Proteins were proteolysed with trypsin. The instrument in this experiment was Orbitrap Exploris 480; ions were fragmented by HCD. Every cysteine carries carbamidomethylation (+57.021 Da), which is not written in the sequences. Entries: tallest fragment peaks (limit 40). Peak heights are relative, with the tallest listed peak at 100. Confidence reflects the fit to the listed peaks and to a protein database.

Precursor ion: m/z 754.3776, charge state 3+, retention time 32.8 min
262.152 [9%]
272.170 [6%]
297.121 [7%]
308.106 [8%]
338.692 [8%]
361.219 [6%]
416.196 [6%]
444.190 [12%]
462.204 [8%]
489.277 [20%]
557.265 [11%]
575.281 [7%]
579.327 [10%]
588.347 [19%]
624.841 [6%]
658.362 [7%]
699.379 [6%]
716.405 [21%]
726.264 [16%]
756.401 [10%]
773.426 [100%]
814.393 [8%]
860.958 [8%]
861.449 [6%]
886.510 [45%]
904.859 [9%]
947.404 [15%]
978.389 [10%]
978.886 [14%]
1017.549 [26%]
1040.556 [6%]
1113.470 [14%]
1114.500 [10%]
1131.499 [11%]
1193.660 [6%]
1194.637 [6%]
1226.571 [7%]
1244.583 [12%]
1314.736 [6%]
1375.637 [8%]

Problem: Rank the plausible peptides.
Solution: EAGGFIGEADPSLMIGQVQVSR
Probability: 99%
Other candidates: none

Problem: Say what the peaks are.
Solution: y2 at 262.15; b4-H2O at 297.12; y3 at 361.22; b5-H2O at 444.19; b5 at 462.20; y4 at 489.28; b6-H2O at 557.27; b6 at 575.28; y5 at 588.35; y6-NH3 at 699.38; y6 at 716.41; y7-NH3 at 756.40; y7 at 773.43; y8 at 886.51; b10 at 947.40; y9 at 1017.55; b12-H2O at 1113.47; b12 at 1131.50; b13-H2O at 1226.57; b13 at 1244.58; y12 at 1314.74; b14 at 1375.64

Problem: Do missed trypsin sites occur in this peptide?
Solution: Zero missed sites.